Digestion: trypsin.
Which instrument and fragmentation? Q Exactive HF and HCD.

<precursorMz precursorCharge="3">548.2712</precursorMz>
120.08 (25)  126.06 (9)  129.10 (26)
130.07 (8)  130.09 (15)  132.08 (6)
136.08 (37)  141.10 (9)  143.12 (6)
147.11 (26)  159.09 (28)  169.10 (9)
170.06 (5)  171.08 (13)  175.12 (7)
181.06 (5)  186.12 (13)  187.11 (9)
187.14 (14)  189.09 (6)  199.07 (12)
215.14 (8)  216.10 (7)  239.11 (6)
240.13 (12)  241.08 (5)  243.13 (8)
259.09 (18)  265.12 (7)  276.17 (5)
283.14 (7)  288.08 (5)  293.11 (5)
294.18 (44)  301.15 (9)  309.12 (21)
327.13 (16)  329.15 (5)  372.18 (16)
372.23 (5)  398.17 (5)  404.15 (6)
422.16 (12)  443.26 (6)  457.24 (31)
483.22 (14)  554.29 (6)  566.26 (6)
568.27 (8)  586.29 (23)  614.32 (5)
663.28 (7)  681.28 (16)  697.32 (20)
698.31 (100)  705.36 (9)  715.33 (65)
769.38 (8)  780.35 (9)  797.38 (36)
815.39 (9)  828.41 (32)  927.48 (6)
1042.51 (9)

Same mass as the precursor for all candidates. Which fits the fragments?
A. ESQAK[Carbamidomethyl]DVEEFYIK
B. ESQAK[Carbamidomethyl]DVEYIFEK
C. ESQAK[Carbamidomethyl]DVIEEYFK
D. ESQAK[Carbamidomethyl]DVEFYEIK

The answer is ESQAK[Carbamidomethyl]DVIEEYFK, option C.

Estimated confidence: 85%
Alternatives: ESQAKD[Carbamidomethyl]VIEEYFK (5%)
Ions assigned (best match): 120.08 immonium F | 129.10 y1-18 | 130.09 y1-17 | 136.08 immonium Y | 147.11 y1 | 189.09 a2 | 199.07 b2-18 | 215.14 internal IE-28 | 216.10 internal SQ | 241.08 internal EE-18 | 243.13 internal IE | 259.09 internal EE | 265.12 internal EY-28 | 276.17 y2-18 | 293.11 internal EY | 294.18 y2 | 301.15 b5(2+) | 327.13 b3-18 | 398.17 b4-18 | 404.15 internal EEY-18 | 422.16 internal EEY | 457.24 y3 | 568.27 y4-18 | 586.29 y4 | 614.32 y9(2+) | 697.32 y5-18 | 698.31 b6-18 | 705.36 y11-17(2+) | 715.33 y5 | 797.38 b7-18 | 815.39 b7 | 828.41 y6 | 927.48 y7 | 1042.51 y8